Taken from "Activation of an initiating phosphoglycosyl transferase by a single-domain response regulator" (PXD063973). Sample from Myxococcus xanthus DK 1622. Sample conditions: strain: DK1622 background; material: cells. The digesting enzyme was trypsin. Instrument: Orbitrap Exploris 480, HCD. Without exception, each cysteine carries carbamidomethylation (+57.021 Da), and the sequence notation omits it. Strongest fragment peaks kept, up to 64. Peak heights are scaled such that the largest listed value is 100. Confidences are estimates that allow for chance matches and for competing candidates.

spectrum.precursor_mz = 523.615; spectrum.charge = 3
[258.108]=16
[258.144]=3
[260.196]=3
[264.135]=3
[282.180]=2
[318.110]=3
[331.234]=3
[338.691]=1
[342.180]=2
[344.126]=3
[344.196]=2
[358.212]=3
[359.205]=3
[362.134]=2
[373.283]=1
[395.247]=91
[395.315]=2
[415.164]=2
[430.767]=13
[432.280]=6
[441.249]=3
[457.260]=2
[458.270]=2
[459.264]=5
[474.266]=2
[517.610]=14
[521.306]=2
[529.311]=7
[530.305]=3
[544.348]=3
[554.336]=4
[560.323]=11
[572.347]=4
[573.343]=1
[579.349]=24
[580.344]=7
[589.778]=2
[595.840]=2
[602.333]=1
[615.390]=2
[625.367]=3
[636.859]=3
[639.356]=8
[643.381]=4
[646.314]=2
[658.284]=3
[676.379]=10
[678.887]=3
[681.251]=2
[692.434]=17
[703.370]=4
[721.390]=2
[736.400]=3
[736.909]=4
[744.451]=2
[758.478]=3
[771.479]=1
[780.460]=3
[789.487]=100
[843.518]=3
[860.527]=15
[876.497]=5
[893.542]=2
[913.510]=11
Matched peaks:
- y2, 260.20
- a2, 264.14
- b3-NH3, 362.13
- y3, 373.28
- precursor-H2O+++, 517.61
- y10++, 560.32
- y11++, 595.84
- y12++, 639.36
- b6-NH3, 681.25
- y7, 758.48
Assignment: QYSAPEISAQVLLK and a sodium ion in place of a proton (+21.982 Da), position not fixed by the fragments
Match confidence: 0.40